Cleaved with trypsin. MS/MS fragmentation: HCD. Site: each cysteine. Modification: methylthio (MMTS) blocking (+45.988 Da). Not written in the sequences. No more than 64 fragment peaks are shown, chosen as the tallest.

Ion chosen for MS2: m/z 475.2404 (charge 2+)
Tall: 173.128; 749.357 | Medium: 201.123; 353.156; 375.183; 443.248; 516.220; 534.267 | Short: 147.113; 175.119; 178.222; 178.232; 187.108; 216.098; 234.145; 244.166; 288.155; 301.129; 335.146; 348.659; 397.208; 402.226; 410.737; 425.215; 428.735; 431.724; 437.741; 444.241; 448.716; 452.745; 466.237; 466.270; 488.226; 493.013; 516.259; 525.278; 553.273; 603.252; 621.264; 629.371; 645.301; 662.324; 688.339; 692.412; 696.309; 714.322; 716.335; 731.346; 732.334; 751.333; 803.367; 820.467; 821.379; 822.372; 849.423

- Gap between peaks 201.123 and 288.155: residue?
  It works out to 87.032, which fits serine (S) (residue mass 87.032).

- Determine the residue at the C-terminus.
  That is lysine (K).

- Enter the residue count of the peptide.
  The peptide is 8 residues long.

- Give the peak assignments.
  147.113  y1 +K
234.145  y2 +S
397.208  y3 +Y
534.267  y4 +H
662.324  y5 +Q
749.357  y6 +S
375.183  y6^2+
431.724  y7^2+ +I
201.123  b2 +SI
288.155  b3 +S
553.273  b5 +QH
716.335  b6 +Y
803.367  b7 +S
516.259  y4-18
645.301  y5-17
731.346  y6-18
732.334  y6-17
173.128  a2
525.278  a5
688.339  a6
466.237  prec-18^2+
216.098  internal SQ
301.129  internal HY
335.146  internal SQH-18
353.156  internal SQH
516.220  internal SQHY

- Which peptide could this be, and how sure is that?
  SISQHYSK
Confidence: secure, 99%

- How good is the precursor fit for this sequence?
  -0.3 ppm, based on a calculated m/z of 475.2405.